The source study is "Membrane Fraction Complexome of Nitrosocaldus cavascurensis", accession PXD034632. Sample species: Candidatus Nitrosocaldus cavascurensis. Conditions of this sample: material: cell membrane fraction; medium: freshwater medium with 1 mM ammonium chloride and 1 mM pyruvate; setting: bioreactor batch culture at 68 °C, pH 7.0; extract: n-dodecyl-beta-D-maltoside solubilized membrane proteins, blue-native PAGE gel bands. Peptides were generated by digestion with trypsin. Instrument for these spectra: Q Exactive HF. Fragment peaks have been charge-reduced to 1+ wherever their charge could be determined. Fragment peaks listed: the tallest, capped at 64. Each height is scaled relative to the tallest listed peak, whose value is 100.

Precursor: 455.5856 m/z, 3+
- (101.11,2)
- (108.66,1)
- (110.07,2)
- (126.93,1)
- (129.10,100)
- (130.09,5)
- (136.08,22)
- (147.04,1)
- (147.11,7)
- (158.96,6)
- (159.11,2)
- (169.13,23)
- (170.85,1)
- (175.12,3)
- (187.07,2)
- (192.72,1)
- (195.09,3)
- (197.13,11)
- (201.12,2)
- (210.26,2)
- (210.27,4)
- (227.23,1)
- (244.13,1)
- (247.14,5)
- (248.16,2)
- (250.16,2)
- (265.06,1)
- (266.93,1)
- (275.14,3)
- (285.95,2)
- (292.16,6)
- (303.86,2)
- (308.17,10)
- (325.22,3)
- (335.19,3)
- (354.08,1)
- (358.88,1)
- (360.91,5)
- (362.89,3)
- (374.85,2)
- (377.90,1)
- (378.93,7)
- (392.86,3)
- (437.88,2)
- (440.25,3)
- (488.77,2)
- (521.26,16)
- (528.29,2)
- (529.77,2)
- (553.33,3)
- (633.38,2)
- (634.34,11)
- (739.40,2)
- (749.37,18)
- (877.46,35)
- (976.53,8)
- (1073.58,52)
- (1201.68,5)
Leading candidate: YKPVKDIGESTK
Estimated confidence: 0.99
Modified residues: none
Precursor error: +0.2 ppm
Explained intensity: 80%
Bonds covered: 10 of 11
Protein: K(+)-insensitive pyrophosphate-energized proton pump (hppA, A0A2K5AQX4)
Protein's organism: Candidatus Nitrosocaldus
Neutral mass: 1363.735 Da
Order not fixed by the main ion series: G8-E9
Explained peaks: 101.11 (immonium K), 129.10 (y1-18), 130.09 (y1-17), 136.08 (immonium Y), 147.11 (y1), 169.13 (int(PV-28)), 187.07 (int(GE)), 197.13 (int(PV)), 244.13 (int(KD)), 248.16 (y2), 275.14 (b2-17), 292.16 (b2), 325.22 (int(KPV)), 335.19 (y3), 440.25 (int(PVKD)), 488.77 (y9^2+), 521.26 (y5), 528.29 (y10-18^2+), 553.33 (int(PVKDI)), 634.34 (y6), 749.37 (y7), 877.46 (y8), 976.53 (y9), 1073.58 (y10), 1201.68 (y11)